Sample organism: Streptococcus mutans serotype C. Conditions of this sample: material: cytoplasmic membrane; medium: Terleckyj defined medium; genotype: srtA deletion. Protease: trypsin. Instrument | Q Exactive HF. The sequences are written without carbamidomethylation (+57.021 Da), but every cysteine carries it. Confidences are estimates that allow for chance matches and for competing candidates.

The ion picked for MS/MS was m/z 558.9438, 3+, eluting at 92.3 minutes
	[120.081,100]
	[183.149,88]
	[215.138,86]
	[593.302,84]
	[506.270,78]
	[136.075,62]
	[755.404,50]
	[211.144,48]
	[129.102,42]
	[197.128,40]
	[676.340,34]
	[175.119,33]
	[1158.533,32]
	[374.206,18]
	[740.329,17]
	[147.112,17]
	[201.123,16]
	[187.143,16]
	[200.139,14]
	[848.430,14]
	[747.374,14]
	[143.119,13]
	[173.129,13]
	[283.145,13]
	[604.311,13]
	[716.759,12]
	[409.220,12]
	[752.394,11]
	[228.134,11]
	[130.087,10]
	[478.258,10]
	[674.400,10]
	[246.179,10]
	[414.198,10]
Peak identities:
175.119: y1 +R
409.220: y3 +SF
506.270: y4 +P
593.302: y5 +S
740.329: y6 +M[+15.9949]
676.340: y6-CH4SO
747.374: y7-CH4SO
215.138: a2
183.149: int. LP-CO
211.144: int. LP
374.206: int. PIY
120.081: imm(F)
136.075: imm(Y)
Top hit: ELPIYFTAM[+15.9949]SPSFR
How sure: highly likely
Elemental formula: C78H115N17O22S | Theoretical neutral mass: 1673.8123 Da | Matched intensity: 64% | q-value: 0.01 | Order not shown by the fragments: E1-A8, S12-F13